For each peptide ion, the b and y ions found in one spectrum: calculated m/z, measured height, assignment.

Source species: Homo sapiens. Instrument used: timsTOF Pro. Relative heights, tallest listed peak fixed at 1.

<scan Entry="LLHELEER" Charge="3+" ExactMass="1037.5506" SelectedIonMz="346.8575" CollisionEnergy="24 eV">
<m_z>304.162 364.234 406.698 432.727 433.204 463.241 493.277 546.288 675.331 812.390</m_z>
<i>0.36 0.73 0.97 1.00 0.47 0.59 0.19 0.74 0.83 0.43</i>
<annotation>"y2" "b3" "y6(2+)" "b7(2+)" "y3" "y7(2+)" "b4" "y4" "y5" "y6"</annotation>
</scan>

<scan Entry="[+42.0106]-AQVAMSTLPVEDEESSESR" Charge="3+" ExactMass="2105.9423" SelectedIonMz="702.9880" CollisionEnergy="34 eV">
<m_z>242.114 262.151 341.182 391.194 412.219 478.226 543.260 565.258 630.292 632.270 688.812 694.300 782.852 823.343 938.370 941.476 997.455 1067.412 1166.481 1263.534</m_z>
<i>0.22 0.40 0.81 0.47 0.68 0.76 0.36 0.41 0.13 0.77 0.40 0.76 0.21 0.85 1.00 0.29 0.16 0.50 0.14 0.42</i>
<annotation>"b2" "y2" "b3" "y3" "b4" "y4" "b5" "y5" "b6" "y11(2+)" "y12(2+)" "y6" "y14(2+)" "y7" "y8" "b9" "y18(2+)" "y9" "y10" "y11"</annotation>
</scan>

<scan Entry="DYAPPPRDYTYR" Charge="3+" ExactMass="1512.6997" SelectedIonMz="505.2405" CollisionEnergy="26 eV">
<m_z>279.098 338.182 439.230 485.741 534.267 582.793 602.293 618.312 699.844 717.320 912.421 970.474 1067.527</m_z>
<i>0.28 0.14 0.22 0.40 0.75 1.00 0.22 0.74 0.28 0.09 0.14 0.26 0.22</i>
<annotation>"b2" "y2" "y3" "y7(2+)" "y8(2+)" "y9(2+)" "y4" "y10(2+)" "y11(2+)" "y5" "b8" "y7" "y8"</annotation>
</scan>

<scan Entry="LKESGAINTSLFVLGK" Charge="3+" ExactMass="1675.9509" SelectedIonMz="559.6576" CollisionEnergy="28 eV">
<m_z>258.145 317.218 371.229 515.282 563.355 586.320 676.439 699.404 763.471 813.446 864.519 978.562</m_z>
<i>0.33 0.33 0.17 0.25 0.42 0.30 1.00 0.27 0.31 0.20 0.12 0.27</i>
<annotation>"b5(2+)" "y3" "b3" "b5" "y5" "b6" "y6" "b7" "y7" "b8" "y8" "y9"</annotation>
</scan>

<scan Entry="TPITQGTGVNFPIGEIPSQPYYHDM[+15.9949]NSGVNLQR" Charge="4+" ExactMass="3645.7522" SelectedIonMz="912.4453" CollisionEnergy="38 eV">
<m_z>413.239 416.262 530.305 541.298 598.320 686.394 699.367 725.331 756.389 773.426 855.389 855.457 919.418 962.934 969.500 1011.460 1034.505 1068.002 1116.568 1132.524 1149.532 1161.034 1266.103 1286.591 1326.705 1383.727 1512.769</m_z>
<i>0.70 0.37 0.28 0.71 0.22 0.35 0.60 0.77 0.47 0.59 0.71 0.32 0.43 0.58 0.47 1.00 0.35 0.64 0.66 0.46 0.46 0.33 0.38 0.17 0.25 0.27 0.15</i>
<annotation>"b4" "y3" "y4" "b5" "b6" "y6" "b7" "y12(2+)" "b8" "y7" "y14(2+)" "b9" "y15(2+)" "y16(2+)" "b10" "y17(2+)" "y9" "y18(2+)" "b11" "y19(2+)" "y10" "y20(2+)" "y22(2+)" "y11" "b13" "b14" "b15"</annotation>
</scan>

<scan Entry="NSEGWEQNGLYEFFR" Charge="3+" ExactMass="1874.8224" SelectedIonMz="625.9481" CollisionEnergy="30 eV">
<m_z>331.125 381.184 469.256 574.226 587.288 598.298 703.268 761.362 874.446 931.467 1002.391 1045.510 1302.611</m_z>
<i>0.82 0.54 0.62 0.13 0.12 1.00 0.40 0.56 0.23 0.38 0.23 0.21 0.25</i>
<annotation>"b3" "y5(2+)" "y3" "b5" "y9(2+)" "y4" "b6" "y5" "y6" "y7" "b9" "y8" "y10"</annotation>
</scan>

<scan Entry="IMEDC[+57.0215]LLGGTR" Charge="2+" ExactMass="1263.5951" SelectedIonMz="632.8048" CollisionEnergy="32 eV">
<m_z>245.132 333.188 374.174 390.210 489.201 503.294 616.378 649.232 776.408 891.435 1020.478 1151.518</m_z>
<i>0.07 0.16 0.61 0.48 1.00 0.91 0.74 0.59 0.33 0.23 0.55 0.42</i>
<annotation>"b2" "y3" "b3" "y4" "b4" "y5" "y6" "b5" "y7" "y8" "y9" "y10"</annotation>
</scan>

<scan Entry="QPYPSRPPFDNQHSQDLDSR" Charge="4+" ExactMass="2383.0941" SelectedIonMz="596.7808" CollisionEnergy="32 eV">
<m_z>262.151 389.182 490.262 573.267 600.274 657.787 733.348 779.848 820.380 828.374</m_z>
<i>0.52 0.56 0.47 0.64 0.72 0.71 0.87 1.00 0.59 0.77</i>
<annotation>"y2" "b3" "y4" "b5" "y10(2+)" "y11(2+)" "y6" "y13(2+)" "y7" "y14(2+)"</annotation>
</scan>

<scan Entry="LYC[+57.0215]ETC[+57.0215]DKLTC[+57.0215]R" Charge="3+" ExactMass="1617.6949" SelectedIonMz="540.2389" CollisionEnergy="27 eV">
<m_z>436.197 527.244 549.281 591.766 592.260 667.276 671.781 677.376 753.313 792.403 952.434 1053.482 1182.524</m_z>
<i>0.55 0.52 0.38 0.40 0.63 0.24 1.00 0.24 0.52 0.12 0.38 0.53 0.58</i>
<annotation>"y3" "y8(2+)" "y4" "y9(2+)" "b9(2+)" "b5" "y10(2+)" "y5" "y11(2+)" "y6" "y7" "y8" "y9"</annotation>
</scan>

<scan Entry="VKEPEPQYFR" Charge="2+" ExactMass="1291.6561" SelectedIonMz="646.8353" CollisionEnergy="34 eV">
<m_z>357.213 485.251 613.309 710.362 839.405 936.457 1065.500</m_z>
<i>1.00 0.42 0.38 0.56 0.36 0.66 0.28</i>
<annotation>"b3" "y3" "y4" "y5" "y6" "y7" "y8"</annotation>
</scan>

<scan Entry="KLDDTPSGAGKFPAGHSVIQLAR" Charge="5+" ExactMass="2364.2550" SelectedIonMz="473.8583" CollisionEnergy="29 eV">
<m_z>357.213 359.240 472.240 487.299 573.288 574.830 600.383 699.451 786.483 923.542 980.564 1051.601</m_z>
<i>0.90 0.78 0.33 0.83 0.74 0.89 0.76 0.43 0.32 0.66 1.00 0.55</i>
<annotation>"b3" "y3" "b4" "y4" "b5" "y11(2+)" "y5" "y6" "y7" "y8" "y9" "y10"</annotation>
</scan>

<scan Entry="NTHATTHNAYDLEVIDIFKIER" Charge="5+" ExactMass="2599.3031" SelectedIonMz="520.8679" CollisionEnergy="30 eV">
<m_z>353.157 382.178 403.250 417.246 424.194 439.199 474.718 517.306 525.242 545.341 556.249 566.840 613.763 626.289 631.361 692.409 763.348 805.493 877.391 920.520 948.428 1033.604 1226.518 1243.637</m_z>
<i>0.54 0.74 0.92 0.48 0.71 0.42 0.52 0.90 1.00 0.69 0.58 0.38 0.52 0.13 0.38 0.84 0.47 0.26 0.31 0.39 0.49 0.22 0.12 0.05</i>
<annotation>"b3" "b7(2+)" "y6(2+)" "y3" "b4" "b8(2+)" "b9(2+)" "y8(2+)" "b5" "y4" "b10(2+)" "y9(2+)" "b11(2+)" "b6" "y10(2+)" "y5" "b7" "y6" "b8" "y7" "b9" "y8" "b11" "y21(2+)"</annotation>
</scan>

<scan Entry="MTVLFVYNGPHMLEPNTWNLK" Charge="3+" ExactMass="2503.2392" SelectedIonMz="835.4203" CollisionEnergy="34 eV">
<m_z>331.187 332.164 436.735 445.248 560.319 592.316 630.316 661.367 691.385 740.374 825.906 872.462 907.438 956.972 968.491 1030.507 1087.049 1136.583 1259.624</m_z>
<i>0.31 0.67 1.00 0.87 0.25 0.56 0.42 0.46 0.48 0.83 0.31 0.39 0.49 0.52 0.51 0.76 0.43 0.31 0.14</i>
<annotation>"y5(2+)" "b3" "y7(2+)" "b4" "y4" "b5" "b11(2+)" "y5" "b6" "y12(2+)" "y14(2+)" "y7" "y15(2+)" "y16(2+)" "b8" "y17(2+)" "y18(2+)" "y19(2+)" "b11"</annotation>
</scan>

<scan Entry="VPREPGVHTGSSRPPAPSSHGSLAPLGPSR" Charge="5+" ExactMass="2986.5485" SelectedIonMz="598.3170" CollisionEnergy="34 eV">
<m_z>416.225 482.272 487.264 529.309 546.301 626.362 636.346 697.399 735.415 810.483 814.431 935.998 954.537 1008.024 1058.548</m_z>
<i>0.94 0.38 0.92 0.68 1.00 0.97 0.43 0.46 0.56 0.54 0.85 0.69 0.75 0.41 0.62</i>
<annotation>"y4" "b4" "b9(2+)" "y5" "y11(2+)" "y6" "b6" "y7" "b7" "y8" "y17(2+)" "y19(2+)" "y10" "y21(2+)" "y22(2+)"</annotation>
</scan>